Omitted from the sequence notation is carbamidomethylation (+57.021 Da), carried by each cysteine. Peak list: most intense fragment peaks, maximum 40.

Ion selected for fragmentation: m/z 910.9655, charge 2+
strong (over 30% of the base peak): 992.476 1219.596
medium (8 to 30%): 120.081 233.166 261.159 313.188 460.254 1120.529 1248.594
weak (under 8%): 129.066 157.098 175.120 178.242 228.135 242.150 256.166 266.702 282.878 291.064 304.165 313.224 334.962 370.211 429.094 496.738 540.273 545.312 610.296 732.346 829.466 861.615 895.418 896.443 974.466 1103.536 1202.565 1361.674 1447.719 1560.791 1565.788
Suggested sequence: [+43.0058]-LVGFLQQPGPNSPHMR - 0.90
Mods: carbamylation on the N-terminus | Molecular formula: C80H125N25O22S | Monoisotopic mass: 1819.9152 Da | Cleavages seen: 10 of 15 | Protein match: Protein DEK (LOC113494226, A0A7E5VIU7) | Location: 321-336 | Taxon: Trichoplusia ni
Annotated peaks: 120.081 -> Imm-F | 157.098 -> b1 | 175.120 -> y1 | 233.166 -> int FL-CO | 242.150 -> int LQ | 256.166 -> b2 | 261.159 -> int FL | 304.165 -> int VGF | 313.188 -> b3 | 370.211 -> int LQQ | 460.254 -> b4 | 496.738 -> y9 2+ | 540.273 -> y4 | 829.466 -> b7 | 895.418 -> y8 | 974.466 -> y9-H2O | 992.476 -> y9 | 1120.529 -> y10 | 1248.594 -> y11 | 1361.674 -> y12 | 1565.788 -> y14

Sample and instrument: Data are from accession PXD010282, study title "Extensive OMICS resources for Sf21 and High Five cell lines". Organisms in this study: Spodoptera frugiperda and Trichoplusia ni. Experimental condition: strain: High Five; material: cells; extract: tryptic peptides, high pH reversed-phase prefractionated; method: MaxQuant Andromeda peak list, HCD FTMS. Cleaved with trypsin. Peaks come from MaxQuant's processed lists, in which most multiply charged fragments are given as 1+.